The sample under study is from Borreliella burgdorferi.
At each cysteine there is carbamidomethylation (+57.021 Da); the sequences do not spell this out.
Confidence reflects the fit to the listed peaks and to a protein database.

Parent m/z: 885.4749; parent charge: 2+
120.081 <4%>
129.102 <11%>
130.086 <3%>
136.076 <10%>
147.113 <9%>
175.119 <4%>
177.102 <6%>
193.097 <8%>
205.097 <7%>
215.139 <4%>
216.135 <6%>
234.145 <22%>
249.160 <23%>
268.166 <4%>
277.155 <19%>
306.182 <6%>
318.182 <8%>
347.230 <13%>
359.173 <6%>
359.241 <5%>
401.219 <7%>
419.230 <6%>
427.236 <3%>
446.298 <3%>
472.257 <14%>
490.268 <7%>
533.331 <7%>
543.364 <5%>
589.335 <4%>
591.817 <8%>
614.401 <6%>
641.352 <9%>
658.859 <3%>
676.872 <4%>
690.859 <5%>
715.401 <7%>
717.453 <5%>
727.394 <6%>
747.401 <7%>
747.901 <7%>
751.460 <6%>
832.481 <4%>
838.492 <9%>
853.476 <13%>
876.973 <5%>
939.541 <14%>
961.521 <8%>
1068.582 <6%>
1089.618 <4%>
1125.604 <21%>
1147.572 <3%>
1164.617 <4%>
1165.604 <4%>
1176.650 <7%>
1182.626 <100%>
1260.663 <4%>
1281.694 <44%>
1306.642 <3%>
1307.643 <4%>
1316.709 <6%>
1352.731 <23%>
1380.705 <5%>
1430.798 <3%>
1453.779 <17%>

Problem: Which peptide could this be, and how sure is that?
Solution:
1. LYLGM[+15.9949]SKEDALSVLSK 0.99

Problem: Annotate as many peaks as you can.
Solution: 129.10 = y1-H2O, 130.09 = y1-NH3, 136.08 = immonium Y, 147.11 = y1, 216.14 = y2-H2O, 234.15 = y2, 249.16 = a2, 277.16 = b2, 347.23 = y3, 446.30 = y4, 472.26 = y9-H2O²⁺, 533.33 = y5, 658.86 = y13-CH4SO²⁺, 690.86 = y13²⁺, 715.40 = y14-CH4SO²⁺, 717.45 = y7, 747.40 = y14²⁺, 747.90 = y14²⁺ isotope, 832.48 = y8, 853.48 = prec-CH4SO²⁺, 961.52 = y9, 1089.62 = y10, 1176.65 = y11, 1260.66 = b12-CH4SO, 1306.64 = b12-H2O, 1307.64 = b12-H2O isotope, 1316.71 = y13-CH4SO, 1380.71 = y13